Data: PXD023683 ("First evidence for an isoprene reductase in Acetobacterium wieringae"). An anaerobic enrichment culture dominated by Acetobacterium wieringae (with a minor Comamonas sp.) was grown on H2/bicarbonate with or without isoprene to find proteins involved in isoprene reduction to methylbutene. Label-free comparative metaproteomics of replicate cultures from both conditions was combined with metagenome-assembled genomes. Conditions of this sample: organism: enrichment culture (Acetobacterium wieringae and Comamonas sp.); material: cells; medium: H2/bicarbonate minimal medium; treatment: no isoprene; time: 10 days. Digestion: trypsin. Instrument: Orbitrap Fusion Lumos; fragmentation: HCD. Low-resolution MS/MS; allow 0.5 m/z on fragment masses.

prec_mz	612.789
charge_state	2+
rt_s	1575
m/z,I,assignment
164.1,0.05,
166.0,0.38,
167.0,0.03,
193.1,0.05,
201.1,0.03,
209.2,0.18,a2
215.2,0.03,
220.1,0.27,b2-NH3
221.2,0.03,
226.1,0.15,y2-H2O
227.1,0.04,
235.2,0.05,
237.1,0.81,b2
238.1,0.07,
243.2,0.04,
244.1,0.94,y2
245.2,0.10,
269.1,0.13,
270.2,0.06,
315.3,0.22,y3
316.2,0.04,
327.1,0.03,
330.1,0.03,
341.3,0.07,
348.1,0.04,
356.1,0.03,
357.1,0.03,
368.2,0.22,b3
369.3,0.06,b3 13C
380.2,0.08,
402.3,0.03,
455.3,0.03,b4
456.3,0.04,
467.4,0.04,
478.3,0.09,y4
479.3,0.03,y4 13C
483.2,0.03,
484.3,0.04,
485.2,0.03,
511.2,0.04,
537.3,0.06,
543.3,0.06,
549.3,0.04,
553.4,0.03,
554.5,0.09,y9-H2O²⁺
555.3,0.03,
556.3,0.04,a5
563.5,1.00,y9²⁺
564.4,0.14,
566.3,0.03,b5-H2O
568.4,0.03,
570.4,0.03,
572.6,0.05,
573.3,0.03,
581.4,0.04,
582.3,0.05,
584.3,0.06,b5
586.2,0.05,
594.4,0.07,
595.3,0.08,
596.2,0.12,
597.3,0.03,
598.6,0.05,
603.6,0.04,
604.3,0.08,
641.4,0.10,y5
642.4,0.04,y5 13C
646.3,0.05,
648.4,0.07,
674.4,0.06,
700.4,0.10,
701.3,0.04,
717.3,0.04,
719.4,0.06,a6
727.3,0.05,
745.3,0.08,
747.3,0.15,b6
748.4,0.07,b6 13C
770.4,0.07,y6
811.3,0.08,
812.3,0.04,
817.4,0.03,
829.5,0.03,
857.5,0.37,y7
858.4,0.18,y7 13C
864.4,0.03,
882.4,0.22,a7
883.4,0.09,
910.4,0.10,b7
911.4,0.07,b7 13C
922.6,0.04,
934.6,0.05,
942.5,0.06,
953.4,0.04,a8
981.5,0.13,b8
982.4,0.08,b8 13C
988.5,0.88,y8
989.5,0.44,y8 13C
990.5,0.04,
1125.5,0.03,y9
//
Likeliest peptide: VHMSEYYAPK 99%
Modified residues: none
Molecular formula: C56H81N13O16S
Share of listed intensity explained: 66%
Measured neutral mass: 1223.563 Da
Stretches of unproven order: P9-K10